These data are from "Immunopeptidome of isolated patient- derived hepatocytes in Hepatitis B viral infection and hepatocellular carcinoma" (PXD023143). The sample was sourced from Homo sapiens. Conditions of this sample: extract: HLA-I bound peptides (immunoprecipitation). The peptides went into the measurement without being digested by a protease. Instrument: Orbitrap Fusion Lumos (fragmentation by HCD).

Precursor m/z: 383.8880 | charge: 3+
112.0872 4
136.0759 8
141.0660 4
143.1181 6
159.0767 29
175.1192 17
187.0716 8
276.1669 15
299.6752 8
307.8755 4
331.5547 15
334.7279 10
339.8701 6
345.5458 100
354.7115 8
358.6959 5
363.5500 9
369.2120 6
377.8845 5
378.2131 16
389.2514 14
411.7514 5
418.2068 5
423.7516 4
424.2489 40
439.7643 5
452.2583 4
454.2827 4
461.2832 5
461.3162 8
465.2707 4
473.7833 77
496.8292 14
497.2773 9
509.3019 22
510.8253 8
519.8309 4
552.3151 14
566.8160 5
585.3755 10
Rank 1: DAVRRYLTR (very strong)
PTMs: none; Formula: C49H84N18O14; From protein: General transcription factor IIF subunit 1 (GTF2F1, P35269); Position in protein: 457-465; Protein's organism: Homo sapiens; Observed mass: 1148.642 Da; Order taken from the database: V3-R4
Fragment matches:
112.0872: imm(R-NH3)
136.0759: imm(Y)
159.0767: a2+
175.1192: y1+
187.0716: b2+
276.1669: y2+
299.6752: b5++
345.5458: y8+++
354.7115: y5++
377.8845: prec-H2O+++
378.2131: prec-NH3+++
389.2514: y3+
424.2489: y6-NH3++
473.7833: y7-NH3++
509.3019: y8-NH3++
552.3151: y4+